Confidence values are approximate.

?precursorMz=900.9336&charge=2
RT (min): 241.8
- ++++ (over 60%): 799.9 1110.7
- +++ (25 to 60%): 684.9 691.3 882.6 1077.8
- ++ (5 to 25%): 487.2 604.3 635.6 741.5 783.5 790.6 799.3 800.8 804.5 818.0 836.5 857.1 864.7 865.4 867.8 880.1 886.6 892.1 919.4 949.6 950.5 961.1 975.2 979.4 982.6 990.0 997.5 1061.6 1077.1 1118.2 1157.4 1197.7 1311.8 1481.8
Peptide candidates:
  [+229.1629]-YFDQVDISNGLDW, very high, 99%
PTMs: a TMT 6/10/11-plex tag on the N-terminus; Theoretical neutral mass: 1799.8569 Da; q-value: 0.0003; Taxon: Rattus norvegicus; Observed mass: 1799.853 Da; Peptide ends: one end was not made by the enzyme
Fragment assignments:
604.3,y5+
691.3,y6+
783.5,b4+
804.5,y7+
864.7,b5-H2O+
865.4,b5-NH3+
882.6,b5+
892.1,precursor-H2O++
919.4,y8+
979.4,b6-H2O+
997.5,b6+
1110.7,b7+
1197.7,b8+
1311.8,b9+
1481.8,b11+

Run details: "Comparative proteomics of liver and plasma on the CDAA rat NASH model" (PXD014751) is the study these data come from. Source organism: Rattus norvegicus. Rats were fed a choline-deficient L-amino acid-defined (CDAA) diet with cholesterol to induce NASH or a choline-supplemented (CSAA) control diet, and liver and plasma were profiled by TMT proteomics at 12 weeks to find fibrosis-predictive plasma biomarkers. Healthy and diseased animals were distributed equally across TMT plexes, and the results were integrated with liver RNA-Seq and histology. Experimental condition: strain: Han Wistar (RjHan:WI); time: 12 weeks on diet; diet: CDAA and CSAA animals mixed in one TMT plex. The protease here was trypsin. The fragmentation method was CID, and the measurements were made on Orbitrap Fusion Lumos. Fragment tolerance: 0.5 m/z.